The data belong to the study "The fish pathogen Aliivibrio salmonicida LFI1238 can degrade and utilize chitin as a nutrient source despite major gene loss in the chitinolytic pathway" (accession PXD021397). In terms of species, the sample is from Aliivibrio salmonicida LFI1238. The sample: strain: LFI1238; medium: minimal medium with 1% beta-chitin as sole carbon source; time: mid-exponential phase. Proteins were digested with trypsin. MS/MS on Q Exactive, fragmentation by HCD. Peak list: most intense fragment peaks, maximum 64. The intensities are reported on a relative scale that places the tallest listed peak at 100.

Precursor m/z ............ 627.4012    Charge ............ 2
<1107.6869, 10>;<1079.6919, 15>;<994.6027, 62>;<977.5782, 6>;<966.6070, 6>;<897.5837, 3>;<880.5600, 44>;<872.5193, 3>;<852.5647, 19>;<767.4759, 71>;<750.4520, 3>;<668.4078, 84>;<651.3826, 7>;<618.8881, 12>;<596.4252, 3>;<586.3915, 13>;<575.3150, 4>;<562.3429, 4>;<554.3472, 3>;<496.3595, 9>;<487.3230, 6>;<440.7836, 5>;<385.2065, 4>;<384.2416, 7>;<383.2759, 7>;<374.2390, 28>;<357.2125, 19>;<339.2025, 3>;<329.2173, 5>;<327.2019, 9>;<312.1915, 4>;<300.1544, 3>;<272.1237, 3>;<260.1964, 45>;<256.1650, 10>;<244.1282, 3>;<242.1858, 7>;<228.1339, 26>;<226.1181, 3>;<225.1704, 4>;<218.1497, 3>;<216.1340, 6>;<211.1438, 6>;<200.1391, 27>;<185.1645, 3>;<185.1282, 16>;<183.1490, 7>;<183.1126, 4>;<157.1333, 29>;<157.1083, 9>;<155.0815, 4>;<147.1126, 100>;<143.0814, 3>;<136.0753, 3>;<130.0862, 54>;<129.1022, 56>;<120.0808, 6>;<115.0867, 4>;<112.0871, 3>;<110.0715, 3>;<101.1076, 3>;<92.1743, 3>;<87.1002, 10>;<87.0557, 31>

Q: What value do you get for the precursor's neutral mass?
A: 1252.788 Da, which is the difference m/z − 1.00728 multiplied by 2.

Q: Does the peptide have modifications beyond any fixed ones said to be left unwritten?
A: No reportable modification.

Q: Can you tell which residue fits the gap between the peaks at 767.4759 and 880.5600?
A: Gap 113.0841: leucine or isoleucine (L/I), residue mass 113.0841.

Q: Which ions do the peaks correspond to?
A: 147.1126 y1; 668.4078 b6; 767.4759 b7; 994.6027 b9; 129.1022 y1-H2O; 130.0862 y1-NH3; 260.1964 y2; 880.5600 b8; 87.0557 N immonium; 374.2390 y3; 200.1391 int. IN-CO; 228.1339 int. IN; 357.2125 y3-NH3; 852.5647 a8; 1079.6919 a10; 586.3915 y5; 618.8881 p-NH3++; 1107.6869 b10; 496.3595 b4; 327.2019 int. VIN; 384.2416 b7++; 383.2759 b3; 651.3826 b6-NH3; 242.1858 y2-H2O; 966.6070 a9; 487.3230 y4; 977.5782 b9-NH3; 440.7836 b8++; 385.2065 int. IGDV; 750.4520 b7-NH3; 112.0871 R-NH3 immonium; 272.1237 int. GDV; 554.3472 b10++; 101.1076 K immonium

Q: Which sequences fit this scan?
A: RLLIGDVINIK
Chance of being right: 0.99
Not ruled out: none

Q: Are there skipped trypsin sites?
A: After R1; 1 in total.

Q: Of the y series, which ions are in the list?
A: y1, y2, y3, y4 and y5.